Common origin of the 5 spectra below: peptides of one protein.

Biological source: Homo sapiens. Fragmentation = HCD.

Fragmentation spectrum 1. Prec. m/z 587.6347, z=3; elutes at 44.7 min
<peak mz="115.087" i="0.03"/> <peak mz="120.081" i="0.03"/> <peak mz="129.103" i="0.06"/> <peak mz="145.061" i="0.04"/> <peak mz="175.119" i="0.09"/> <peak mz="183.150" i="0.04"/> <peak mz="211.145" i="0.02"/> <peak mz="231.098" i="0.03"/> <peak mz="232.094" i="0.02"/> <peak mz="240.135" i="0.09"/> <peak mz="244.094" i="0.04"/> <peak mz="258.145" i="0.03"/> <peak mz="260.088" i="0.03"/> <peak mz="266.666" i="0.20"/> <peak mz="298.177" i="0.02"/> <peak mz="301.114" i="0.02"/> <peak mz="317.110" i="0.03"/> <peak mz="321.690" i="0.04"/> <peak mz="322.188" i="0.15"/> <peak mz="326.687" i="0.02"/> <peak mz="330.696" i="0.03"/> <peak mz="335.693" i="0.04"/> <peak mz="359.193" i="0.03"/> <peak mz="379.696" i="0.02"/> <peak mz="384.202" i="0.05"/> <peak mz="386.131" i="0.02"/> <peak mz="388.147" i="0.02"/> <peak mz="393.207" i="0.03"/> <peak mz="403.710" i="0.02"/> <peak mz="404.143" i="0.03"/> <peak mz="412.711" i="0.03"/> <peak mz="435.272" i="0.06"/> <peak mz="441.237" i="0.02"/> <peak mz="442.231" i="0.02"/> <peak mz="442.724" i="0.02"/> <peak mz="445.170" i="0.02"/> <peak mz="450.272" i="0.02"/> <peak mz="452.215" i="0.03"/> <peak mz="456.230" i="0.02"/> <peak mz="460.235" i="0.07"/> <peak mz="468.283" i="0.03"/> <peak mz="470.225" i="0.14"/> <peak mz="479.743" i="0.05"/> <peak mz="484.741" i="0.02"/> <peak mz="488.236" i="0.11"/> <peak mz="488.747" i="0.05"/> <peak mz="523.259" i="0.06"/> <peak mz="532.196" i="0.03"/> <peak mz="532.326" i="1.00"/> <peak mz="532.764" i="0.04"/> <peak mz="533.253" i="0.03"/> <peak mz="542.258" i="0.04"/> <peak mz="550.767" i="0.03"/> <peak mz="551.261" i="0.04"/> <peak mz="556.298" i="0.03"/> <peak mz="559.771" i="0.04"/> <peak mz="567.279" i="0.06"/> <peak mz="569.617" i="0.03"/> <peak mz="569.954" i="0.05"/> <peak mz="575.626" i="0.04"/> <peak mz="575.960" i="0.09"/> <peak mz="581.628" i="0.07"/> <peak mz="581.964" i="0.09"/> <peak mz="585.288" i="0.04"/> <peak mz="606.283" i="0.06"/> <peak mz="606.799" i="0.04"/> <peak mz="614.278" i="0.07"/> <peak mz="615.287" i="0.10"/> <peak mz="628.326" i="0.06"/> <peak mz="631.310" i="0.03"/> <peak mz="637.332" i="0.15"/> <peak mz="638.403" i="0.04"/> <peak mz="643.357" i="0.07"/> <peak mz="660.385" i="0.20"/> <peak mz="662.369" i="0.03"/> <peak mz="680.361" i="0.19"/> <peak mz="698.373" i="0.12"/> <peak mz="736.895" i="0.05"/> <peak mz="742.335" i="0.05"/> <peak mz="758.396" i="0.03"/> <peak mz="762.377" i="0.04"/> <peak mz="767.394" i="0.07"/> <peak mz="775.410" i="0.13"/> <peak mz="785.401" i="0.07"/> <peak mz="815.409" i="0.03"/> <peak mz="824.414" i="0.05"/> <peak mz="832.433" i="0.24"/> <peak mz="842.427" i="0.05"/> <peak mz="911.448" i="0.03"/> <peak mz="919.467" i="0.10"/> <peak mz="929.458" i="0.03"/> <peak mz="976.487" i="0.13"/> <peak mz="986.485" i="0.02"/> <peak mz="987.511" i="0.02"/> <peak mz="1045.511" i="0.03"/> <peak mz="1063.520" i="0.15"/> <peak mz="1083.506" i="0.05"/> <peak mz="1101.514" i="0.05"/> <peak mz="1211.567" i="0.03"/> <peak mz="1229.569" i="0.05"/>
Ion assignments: 532.33 = y(4), 832.43 = y(7), 660.39 = y(5), 266.67 = y(4)^2, 680.36 = b(6)-H2O, 1063.52 = y(10), 637.33 = y(12)^2, 322.19 = y(2), 470.23 = b(4)-H2O, 976.49 = y(9), 775.41 = y(6), 698.37 = b(6), 488.24 = b(4), 615.29 = b(12)^2, 919.47 = y(8), 175.12 = y(1), 240.14 = b(2)-H2O, 581.96 = prec-H2O^3+i, 460.24 = y(8)^2, 581.63 = prec-H2O^3, 767.39 = b(7)-H2O, 785.40 = b(7), 643.36 = y(5)-NH3, 435.27 = y(3), 628.33 = y(12)-H2O^2, 567.28 = b(5)-H2O, 606.28 = b(12)-H2O^2, 523.26 = y(10)-H2O^2, 384.20 = b(7)-H2O^2, 488.75 = y(9)^2, 842.43 = b(8), 1083.51 = b(11)-H2O, 824.41 = b(8)-H2O, 1101.51 = b(11), 479.74 = y(9)-H2O^2, 1229.57 = b(12), 145.06 = internal SG, 585.29 = b(5), 551.26 = b(11)^2, 542.26 = b(11)-H2O^2, 244.09 = internal DQ, 183.15 = internal PL-CO, 393.21 = b(7)^2, 911.45 = b(9)-H2O, 929.46 = b(9), 1045.51 = y(10)-H2O, 1211.57 = b(12)-H2O, 258.15 = b(2), 120.08 = immonium F, 815.41 = y(7)-NH3, 330.70 = y(5)^2, 317.11 = internal GSGD, 260.09 = internal SGD, 359.19 = b(3), 231.10 = internal TE, 412.71 = b(8)-H2O^2, 442.23 = internal PLSGS, 986.49 = b(10), 388.15 = internal SGDQ, 456.23 = b(9)-H2O^2, 301.11 = internal GDQ, 441.24 = internal TEPL, 232.09 = internal SGS, 379.70 = y(6)-NH3^2, 211.15 = internal PL, 484.74 = b(10)-H2O^2, 298.18 = internal PLS
Sequences that fit:
#1 Q[+0.9840]KTEPLSGSGDQPLFR: very strong, 99%

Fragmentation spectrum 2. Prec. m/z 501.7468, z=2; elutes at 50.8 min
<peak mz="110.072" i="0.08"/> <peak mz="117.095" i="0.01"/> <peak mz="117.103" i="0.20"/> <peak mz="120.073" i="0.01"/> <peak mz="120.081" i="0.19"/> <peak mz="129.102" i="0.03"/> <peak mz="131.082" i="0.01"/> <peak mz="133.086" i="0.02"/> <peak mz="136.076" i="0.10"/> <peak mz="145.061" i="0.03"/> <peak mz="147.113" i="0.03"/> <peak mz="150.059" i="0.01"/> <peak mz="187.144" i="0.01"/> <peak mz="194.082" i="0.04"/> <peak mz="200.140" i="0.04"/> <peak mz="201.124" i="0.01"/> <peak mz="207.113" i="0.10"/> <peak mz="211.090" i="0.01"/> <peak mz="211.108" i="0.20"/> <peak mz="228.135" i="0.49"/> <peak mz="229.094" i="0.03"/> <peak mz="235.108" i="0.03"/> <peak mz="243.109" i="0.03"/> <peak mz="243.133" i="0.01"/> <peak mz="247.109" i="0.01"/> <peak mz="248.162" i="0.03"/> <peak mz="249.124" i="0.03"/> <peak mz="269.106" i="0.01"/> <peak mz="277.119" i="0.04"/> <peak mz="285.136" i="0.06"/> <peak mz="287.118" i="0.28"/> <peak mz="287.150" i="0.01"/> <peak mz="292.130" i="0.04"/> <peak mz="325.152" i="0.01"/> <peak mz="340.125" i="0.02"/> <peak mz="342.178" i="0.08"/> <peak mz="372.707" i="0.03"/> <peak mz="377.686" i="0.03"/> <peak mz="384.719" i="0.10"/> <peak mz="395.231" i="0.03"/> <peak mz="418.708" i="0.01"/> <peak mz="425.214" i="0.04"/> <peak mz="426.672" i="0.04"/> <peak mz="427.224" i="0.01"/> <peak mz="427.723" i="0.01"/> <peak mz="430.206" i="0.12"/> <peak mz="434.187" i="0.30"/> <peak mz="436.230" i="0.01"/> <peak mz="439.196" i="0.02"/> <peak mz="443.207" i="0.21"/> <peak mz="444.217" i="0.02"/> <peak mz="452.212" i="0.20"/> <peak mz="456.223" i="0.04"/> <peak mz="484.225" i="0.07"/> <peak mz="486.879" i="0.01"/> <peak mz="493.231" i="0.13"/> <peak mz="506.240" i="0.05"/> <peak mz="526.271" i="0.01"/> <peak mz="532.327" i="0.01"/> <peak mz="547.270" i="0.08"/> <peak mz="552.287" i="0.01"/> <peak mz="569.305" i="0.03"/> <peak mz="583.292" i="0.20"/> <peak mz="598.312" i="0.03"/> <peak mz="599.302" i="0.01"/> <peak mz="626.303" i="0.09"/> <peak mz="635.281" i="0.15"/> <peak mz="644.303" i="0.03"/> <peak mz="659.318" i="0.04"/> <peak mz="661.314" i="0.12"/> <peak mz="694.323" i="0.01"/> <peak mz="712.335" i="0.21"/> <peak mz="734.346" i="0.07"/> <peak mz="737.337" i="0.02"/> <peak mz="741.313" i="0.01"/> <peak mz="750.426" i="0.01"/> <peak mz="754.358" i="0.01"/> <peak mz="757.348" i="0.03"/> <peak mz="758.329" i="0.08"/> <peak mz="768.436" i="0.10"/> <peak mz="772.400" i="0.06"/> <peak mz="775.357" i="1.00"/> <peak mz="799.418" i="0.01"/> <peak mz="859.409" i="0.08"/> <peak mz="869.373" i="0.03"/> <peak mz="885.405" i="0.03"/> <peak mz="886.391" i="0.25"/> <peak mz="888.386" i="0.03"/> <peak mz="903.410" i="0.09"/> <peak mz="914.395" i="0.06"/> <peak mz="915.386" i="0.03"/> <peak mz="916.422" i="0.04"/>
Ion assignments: 775.36 = y(6), 228.14 = b(2), 434.19 = y(3), 287.12 = y(2), 886.39 = y(7)-NH3, 211.11 = b(2)-NH3, 452.21 = y(7)^2, 120.08 = immonium F, 493.23 = prec-NH3^2, 661.31 = y(5), 903.41 = y(7), 342.18 = b(3), 758.33 = y(6)-NH3, 547.27 = y(4), 110.07 = immonium H, 285.14 = internal FH, 200.14 = a(2), 456.22 = b(4), 243.11 = internal QN, 569.31 = b(5), 229.09 = internal NN, 439.20 = b(4)-NH3, 418.71 = b(7)-NH3^2, 427.72 = b(7)^2+i, 427.22 = b(7)^2, 269.11 = y(2)-H2O, 325.15 = b(3)-NH3, 150.06 = y(1)
Sequences that fit:
#1 VQNNIFHM: very strong, 99%

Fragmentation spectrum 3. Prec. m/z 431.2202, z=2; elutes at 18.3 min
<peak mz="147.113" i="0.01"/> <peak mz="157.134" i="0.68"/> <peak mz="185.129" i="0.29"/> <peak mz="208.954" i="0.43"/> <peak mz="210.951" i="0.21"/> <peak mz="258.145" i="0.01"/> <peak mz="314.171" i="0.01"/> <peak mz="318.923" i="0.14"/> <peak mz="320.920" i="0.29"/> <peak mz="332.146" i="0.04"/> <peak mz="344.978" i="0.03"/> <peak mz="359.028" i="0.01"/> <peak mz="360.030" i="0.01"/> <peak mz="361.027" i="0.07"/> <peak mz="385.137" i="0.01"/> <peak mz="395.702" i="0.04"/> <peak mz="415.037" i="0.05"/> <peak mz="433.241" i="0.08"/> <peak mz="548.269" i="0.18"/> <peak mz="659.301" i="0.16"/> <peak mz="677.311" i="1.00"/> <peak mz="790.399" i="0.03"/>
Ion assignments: 677.31 = y(6), 157.13 = a(2), 185.13 = b(2), 548.27 = y(5), 659.30 = y(6)-H2O, 433.24 = y(4), 395.70 = y(7)^2, 790.40 = y(7), 314.17 = b(3), 258.15 = y(2)-NH3, 147.11 = y(1)
Sequences that fit:
#1 AIEDGTQK: very strong, 99%

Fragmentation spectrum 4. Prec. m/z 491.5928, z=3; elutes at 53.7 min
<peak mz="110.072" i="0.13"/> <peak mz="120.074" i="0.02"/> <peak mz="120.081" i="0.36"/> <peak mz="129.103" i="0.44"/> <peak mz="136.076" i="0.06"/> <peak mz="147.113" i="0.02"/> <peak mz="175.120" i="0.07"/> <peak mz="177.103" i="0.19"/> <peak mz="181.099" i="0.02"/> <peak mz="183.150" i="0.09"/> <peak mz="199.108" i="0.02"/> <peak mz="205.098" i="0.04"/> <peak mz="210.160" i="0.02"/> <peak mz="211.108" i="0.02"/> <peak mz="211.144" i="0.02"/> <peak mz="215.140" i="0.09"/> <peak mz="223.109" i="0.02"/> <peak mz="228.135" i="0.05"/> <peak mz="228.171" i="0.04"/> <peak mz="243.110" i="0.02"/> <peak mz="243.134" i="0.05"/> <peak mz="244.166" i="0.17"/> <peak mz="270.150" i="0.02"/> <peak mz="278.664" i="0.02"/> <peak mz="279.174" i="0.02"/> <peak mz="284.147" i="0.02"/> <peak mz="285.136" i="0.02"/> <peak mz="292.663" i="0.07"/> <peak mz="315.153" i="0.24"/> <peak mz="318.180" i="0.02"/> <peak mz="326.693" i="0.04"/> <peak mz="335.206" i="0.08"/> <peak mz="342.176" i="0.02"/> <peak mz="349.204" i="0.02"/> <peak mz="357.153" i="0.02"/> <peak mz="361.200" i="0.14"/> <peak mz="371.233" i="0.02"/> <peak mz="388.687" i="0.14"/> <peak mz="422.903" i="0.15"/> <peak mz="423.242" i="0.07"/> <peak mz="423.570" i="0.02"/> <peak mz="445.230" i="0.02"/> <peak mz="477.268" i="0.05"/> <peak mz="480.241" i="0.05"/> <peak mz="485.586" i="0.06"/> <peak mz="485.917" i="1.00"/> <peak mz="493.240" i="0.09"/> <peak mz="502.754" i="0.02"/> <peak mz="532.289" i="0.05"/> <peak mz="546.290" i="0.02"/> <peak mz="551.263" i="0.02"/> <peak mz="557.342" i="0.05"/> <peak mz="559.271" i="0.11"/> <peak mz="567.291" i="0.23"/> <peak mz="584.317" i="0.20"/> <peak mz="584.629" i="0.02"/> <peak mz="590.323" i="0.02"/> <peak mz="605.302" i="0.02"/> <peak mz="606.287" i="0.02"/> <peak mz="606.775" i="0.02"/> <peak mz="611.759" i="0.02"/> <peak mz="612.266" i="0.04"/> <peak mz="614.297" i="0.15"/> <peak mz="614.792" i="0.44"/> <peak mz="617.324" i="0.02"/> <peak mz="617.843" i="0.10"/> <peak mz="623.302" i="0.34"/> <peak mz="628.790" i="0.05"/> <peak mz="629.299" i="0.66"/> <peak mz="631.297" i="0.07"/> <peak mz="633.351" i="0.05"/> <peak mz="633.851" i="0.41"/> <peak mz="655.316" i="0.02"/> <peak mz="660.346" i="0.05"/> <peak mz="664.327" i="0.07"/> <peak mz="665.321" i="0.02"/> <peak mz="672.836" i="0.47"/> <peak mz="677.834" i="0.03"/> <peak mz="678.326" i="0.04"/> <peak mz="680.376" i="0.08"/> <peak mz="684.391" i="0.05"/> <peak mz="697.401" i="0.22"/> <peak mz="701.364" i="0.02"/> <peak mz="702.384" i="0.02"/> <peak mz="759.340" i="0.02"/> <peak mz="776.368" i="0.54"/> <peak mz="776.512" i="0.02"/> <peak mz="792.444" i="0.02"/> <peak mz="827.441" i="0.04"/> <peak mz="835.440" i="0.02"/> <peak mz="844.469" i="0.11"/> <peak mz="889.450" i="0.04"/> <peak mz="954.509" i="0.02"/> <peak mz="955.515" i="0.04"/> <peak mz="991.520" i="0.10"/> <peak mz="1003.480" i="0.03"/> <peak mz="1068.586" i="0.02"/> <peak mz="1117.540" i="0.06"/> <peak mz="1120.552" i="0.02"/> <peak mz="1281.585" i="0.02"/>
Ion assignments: 485.92 = prec-NH3^3, 629.30 = y(4), 776.37 = y(5), 672.84 = y(10)^2, 614.79 = y(9)-NH3^2, 120.08 = immonium F, 623.30 = y(9)^2, 315.15 = y(4)^2, 567.29 = b(5)-NH3, 697.40 = b(6), 584.32 = b(5), 361.20 = y(2), 388.69 = y(5)^2, 110.07 = immonium H, 559.27 = y(8)^2, 844.47 = b(7), 680.38 = b(6)-NH3, 175.12 = y(1), 664.33 = y(10)-NH3^2, 292.66 = b(5)^2, 485.59 = prec-H2O^3, 1117.54 = y(8), 228.14 = internal VQ, 228.17 = b(2), 827.44 = b(7)-NH3, 889.45 = y(6), 285.14 = internal FH, 357.15 = internal QNN, 211.14 = b(2)-NH3, 342.18 = internal VQN, 349.20 = b(6)^2, 445.23 = y(6)^2, 210.16 = b(2)-H2O, 759.34 = y(5)-NH3, 284.15 = b(5)-NH3^2, 243.11 = internal QN
Sequences that fit:
#1 KVQNNIFHMWR: very strong, 99%

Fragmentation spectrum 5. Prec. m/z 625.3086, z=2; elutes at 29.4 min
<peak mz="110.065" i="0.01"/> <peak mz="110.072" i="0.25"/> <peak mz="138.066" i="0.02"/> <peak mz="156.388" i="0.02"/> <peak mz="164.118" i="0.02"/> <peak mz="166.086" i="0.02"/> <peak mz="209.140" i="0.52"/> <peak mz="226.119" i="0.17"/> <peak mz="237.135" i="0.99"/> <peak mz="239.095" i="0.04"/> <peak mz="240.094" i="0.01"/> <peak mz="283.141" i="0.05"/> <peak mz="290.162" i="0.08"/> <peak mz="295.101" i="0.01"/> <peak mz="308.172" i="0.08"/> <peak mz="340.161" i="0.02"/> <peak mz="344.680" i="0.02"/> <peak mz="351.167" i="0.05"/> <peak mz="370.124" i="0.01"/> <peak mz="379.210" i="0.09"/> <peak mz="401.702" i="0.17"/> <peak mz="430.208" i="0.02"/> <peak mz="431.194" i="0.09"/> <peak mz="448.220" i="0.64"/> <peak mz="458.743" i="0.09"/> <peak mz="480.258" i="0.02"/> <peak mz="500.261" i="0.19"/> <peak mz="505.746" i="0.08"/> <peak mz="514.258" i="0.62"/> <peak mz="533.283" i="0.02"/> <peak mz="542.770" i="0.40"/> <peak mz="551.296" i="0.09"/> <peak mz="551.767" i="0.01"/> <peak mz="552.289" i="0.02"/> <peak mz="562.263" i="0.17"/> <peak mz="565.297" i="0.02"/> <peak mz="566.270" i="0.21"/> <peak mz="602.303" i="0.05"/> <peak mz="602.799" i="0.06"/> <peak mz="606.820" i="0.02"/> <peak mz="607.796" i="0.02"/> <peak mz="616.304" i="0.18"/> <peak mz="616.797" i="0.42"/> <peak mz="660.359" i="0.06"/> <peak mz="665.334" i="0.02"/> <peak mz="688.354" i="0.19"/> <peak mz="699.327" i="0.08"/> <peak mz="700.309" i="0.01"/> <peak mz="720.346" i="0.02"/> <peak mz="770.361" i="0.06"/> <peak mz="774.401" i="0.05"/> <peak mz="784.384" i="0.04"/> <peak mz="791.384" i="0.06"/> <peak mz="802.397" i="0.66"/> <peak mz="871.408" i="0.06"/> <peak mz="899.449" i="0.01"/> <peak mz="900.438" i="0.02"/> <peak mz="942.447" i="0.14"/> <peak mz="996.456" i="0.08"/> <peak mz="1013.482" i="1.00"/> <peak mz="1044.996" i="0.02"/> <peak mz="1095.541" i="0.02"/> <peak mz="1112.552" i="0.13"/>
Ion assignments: 1013.48 = y(10), 237.14 = b(2), 802.40 = b(8), 448.22 = y(4), 514.26 = b(10)^2, 209.14 = a(2), 616.80 = prec-NH3^2, 542.77 = b(11)^2, 110.07 = immonium H, 688.35 = b(7), 616.30 = prec-H2O^2, 226.12 = internal PQ, 562.26 = y(5), 401.70 = b(8)^2, 942.45 = y(9), 1112.55 = y(11), 551.30 = b(6), 379.21 = b(4), 431.19 = y(4)-NH3, 308.17 = b(3), 290.16 = b(3)-H2O, 505.75 = b(10)-NH3^2, 996.46 = y(10)-NH3, 699.33 = y(6), 871.41 = y(8), 770.36 = y(7), 660.36 = a(7), 283.14 = internal PQG, 351.17 = y(3), 774.40 = a(8), 784.38 = b(8)-H2O, 166.09 = y(1), 480.26 = b(5), 344.68 = b(7)^2, 533.28 = b(6)-H2O, 430.21 = y(4)-H2O, 340.16 = internal NPQ, 899.45 = b(9)
Sequences that fit:
#1 HVAATAHNPQGF: very strong, 99%

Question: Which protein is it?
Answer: Transmembrane emp24 domain-containing protein 6 (TMED6, Q8WW62).

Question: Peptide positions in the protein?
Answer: QKTEPLSGSGDQPLFR (22-37), HVAATAHNPQGF (83-94), AIEDGTQK (161-168), KVQNNIFHMWR (168-178), VQNNIFHM (169-176).

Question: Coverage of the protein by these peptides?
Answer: 46 of its 240 residues (19%).